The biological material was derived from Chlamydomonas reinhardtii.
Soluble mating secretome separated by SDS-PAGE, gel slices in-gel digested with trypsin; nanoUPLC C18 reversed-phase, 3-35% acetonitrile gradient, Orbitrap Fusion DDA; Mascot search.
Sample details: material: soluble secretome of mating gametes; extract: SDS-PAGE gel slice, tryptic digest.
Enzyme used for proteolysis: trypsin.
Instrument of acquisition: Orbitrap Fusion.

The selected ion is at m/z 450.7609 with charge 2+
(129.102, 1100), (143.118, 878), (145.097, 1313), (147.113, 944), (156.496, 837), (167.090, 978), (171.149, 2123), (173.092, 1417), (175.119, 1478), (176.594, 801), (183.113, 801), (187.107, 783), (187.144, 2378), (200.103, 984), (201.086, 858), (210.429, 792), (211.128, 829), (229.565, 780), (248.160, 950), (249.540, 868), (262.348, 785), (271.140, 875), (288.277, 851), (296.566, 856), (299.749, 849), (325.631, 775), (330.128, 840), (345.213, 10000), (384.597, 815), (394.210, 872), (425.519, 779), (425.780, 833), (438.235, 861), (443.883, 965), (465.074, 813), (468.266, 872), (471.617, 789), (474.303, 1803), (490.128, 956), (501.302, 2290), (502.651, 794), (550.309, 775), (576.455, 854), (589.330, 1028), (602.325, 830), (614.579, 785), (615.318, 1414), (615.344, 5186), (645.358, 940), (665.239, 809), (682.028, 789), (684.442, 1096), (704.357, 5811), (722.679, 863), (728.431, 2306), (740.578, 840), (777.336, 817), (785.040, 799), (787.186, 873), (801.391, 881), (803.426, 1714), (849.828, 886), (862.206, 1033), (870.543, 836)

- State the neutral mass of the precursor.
  Mass (neutral) 899.507 Da, computed as (m/z − 1.00728) × 2.

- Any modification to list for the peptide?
  The answer is no.

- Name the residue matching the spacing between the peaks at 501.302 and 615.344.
  The peaks are 114.042 apart, matching asparagine (N) with residue mass 114.043.

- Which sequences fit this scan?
  ATINGVPTK
Estimated probability: 0.99

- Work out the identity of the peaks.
  y1-H2O at 129.10 | a2 at 145.10 | y1 at 147.11 | b2 at 173.09 | y2 at 248.16 | int NGV at 271.14 | y3 at 345.21 | y5 at 501.30 | y6 at 615.34 | y7 at 728.43